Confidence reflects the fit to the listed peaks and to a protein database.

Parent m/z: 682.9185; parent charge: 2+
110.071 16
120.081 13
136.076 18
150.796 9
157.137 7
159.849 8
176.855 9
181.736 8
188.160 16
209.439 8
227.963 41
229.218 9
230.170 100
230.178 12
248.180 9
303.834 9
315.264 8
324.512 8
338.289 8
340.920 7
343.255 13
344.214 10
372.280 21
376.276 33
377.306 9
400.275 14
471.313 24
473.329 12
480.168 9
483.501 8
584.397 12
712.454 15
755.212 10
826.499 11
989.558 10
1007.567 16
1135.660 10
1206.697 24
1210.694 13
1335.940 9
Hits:
  [TMT6plex]-GLALQNYK[TMT6plex] | 98%
Mods: a TMT 6/10/11-plex tag on the N-terminus and a TMT 6/10/11-plex tag on K8 | Error: -0.4 ppm | Bonds covered: 6 of 7 | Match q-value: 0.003 | Source protein: PH and SEC7 domain-containing protein (Efa6, E1JIT7) | Residues: 1506-1513 | Taxon: Drosophila melanogaster | Measured neutral mass: 1363.822 Da | Order taken from the database: G1-L2
Marked peaks:
* 136.076 = imm Y
* 230.170 = intact tag
* 372.280 = a2
* 376.276 = y1
* 400.275 = b2
* 471.313 = b3
* 584.397 = b4
* 712.454 = b5
* 826.499 = b6
* 989.558 = b7

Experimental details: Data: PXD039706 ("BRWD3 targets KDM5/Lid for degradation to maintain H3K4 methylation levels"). The sample was sourced from Drosophila melanogaster. Cleaved with trypsin. Instrument = Orbitrap Fusion; fragmentation = HCD.